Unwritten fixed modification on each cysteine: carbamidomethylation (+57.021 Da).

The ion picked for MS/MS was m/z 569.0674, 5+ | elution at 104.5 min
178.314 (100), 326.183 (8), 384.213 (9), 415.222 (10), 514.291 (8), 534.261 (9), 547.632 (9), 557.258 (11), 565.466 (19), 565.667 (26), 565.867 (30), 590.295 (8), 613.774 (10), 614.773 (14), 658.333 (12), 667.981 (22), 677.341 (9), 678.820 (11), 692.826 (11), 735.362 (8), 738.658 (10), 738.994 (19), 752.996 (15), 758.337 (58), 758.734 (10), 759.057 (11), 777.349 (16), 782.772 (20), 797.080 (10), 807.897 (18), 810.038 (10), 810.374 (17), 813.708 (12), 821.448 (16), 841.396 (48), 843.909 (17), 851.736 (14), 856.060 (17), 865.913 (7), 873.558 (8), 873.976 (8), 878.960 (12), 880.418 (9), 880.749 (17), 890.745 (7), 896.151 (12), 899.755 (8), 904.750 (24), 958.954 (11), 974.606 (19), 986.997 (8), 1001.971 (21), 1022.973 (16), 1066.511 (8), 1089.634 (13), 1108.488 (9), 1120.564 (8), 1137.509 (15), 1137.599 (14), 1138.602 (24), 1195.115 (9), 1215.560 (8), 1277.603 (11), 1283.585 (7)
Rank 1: EGSIWNHQPCFLKDWEM[Oxidation]HVHFK
ID confidence: very high
Molecular formula: C130H181N35O34S2
Share of listed intensity explained: 33%
Bond coverage: 13 of 21
Organism: Homo sapiens
Measured neutral mass: 2840.301 Da
Order taken from the database: E1-G2, S3-I4, N6-H7, Q8-P9, W15-E16, M17-H18, H20-K22
Peak identities:
- 415.222: z3
- 514.291: z4
- 557.258: z8^2
- 565.466: p-H2O^5
- 565.667: p-NH3^5
- 565.867: p-NH3^5 isotope
- 590.295: c5
- 613.774: c10^2
- 614.773: z9^2
- 667.981: z15^3
- 678.820: z10^2
- 735.362: z11^2
- 807.897: c13^2
- 810.038: c19^3
- 810.374: c19^3 isotope
- 813.708: z18^3
- 841.396: c7
- 880.418: z20^3
- 880.749: z20^3 isotope
- 1022.973: c16^2
- 1066.511: c9

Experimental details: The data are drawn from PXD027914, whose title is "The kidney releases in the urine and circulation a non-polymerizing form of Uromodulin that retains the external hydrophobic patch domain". Taxonomy: Homo sapiens. Recorded for this sample: method: Orbitrap Fusion Lumos, trypsin digest, EThcD. The peptides come from proteins digested with trypsin. Fragmentation by EThcD.